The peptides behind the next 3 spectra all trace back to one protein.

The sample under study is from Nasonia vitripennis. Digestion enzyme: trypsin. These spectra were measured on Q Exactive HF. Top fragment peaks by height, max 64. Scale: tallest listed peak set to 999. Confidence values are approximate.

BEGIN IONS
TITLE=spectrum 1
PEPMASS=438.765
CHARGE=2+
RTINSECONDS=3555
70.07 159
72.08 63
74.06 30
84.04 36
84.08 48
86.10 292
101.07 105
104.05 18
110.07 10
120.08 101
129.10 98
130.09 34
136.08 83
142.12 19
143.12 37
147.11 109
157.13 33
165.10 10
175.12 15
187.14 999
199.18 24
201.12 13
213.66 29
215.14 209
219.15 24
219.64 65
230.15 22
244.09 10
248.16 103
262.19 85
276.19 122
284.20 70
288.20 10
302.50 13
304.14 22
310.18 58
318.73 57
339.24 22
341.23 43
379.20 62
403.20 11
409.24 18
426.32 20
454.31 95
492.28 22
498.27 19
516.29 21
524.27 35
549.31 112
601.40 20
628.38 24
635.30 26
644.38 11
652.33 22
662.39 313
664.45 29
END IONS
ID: TILGLMTK (0.99)
What each peak is:
  187.14 a(2)
  662.39 y(6)
  86.10 imm(L/I)
  215.14 b(2)
  549.31 y(5)
  147.11 y(1)
  248.16 y(2)
  129.10 y(1)-H2O
  284.20 int. ILG
  379.20 y(3)
  84.08 imm(K-NH3)
  130.09 y(1)-NH3
  74.06 a(1)
  492.28 y(4)
  230.15 y(2)-H2O
  104.05 imm(M)
  644.38 y(6)-H2O
  403.20 int. GLMT
Likely also present: ALRLPLQDVYK (3+), giving y(2) 310.18, b(3) 341.23, y(3) 409.24, b(4) 454.31, y(4) 524.27, y(5) 652.33, b(6) 664.45

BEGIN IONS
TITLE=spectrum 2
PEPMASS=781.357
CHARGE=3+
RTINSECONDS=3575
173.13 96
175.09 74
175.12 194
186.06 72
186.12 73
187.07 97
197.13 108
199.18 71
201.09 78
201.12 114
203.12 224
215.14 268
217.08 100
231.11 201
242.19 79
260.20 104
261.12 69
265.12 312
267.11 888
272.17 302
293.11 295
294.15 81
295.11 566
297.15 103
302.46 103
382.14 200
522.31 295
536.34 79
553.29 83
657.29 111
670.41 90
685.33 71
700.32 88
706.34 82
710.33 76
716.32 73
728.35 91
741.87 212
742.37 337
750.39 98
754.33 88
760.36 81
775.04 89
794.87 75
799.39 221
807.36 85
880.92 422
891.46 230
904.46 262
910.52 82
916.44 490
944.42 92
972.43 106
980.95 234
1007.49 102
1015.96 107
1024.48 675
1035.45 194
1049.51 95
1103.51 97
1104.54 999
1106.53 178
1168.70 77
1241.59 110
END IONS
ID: M[+15.9949]FSEAYDAGLHPQEFVNNTR (0.99)
What each peak is:
  1104.54 y(9)
  267.11 a(2)
  1024.48 y(18)^2
  295.11 b(2)
  916.44 y(16)^2
  880.92 y(15)^2
  980.95 y(17)^2
  799.39 y(14)^2
  231.11 b(2)-CH4SO
  382.14 b(3)
  175.12 y(1)
  1241.59 y(10)
  1015.96 y(18)-NH3^2
  1007.49 y(8)
  217.08 int. SE
  750.39 y(6)
  187.07 int. DA
  201.09 int. EA

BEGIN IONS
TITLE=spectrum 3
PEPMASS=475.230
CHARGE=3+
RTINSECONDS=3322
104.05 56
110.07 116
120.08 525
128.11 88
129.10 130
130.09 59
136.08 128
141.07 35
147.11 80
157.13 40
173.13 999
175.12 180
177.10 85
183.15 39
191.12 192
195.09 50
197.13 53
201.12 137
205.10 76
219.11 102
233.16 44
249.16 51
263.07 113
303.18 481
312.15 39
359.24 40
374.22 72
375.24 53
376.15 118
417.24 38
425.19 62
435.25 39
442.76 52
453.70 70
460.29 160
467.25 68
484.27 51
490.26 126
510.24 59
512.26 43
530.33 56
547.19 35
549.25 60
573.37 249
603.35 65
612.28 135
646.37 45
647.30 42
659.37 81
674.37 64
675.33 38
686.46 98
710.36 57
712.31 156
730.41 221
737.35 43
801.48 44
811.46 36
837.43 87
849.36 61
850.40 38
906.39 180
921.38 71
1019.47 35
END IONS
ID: SIGFIGHYMDQR (0.99)
What each peak is:
  173.13 a(2)
  120.08 imm(F)
  303.18 y(2)
  906.39 y(7)
  175.12 y(1)
  712.31 y(5)
  201.12 b(2)
  612.28 y(10)^2
  136.08 imm(Y)
  110.07 imm(H)
  177.10 int. GF-CO
  205.10 int. GF
  453.70 y(7)^2
  425.19 y(6)^2
  849.36 y(6)
  549.25 y(4)
  510.24 y(8)^2
  104.05 imm(M)
  195.09 int. GH
  1019.47 y(8)
  547.19 int. HYMD

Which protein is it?
ATP-citrate synthase (100119651, A0A7M7H182).

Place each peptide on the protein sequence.
TILGLMTK (322-329), MFSEAYDAGLHPQEFVNNTR (932-951), SIGFIGHYMDQR (1053-1064).

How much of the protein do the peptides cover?
The sequence coverage is 40 of 1087 residues, equal to 4%.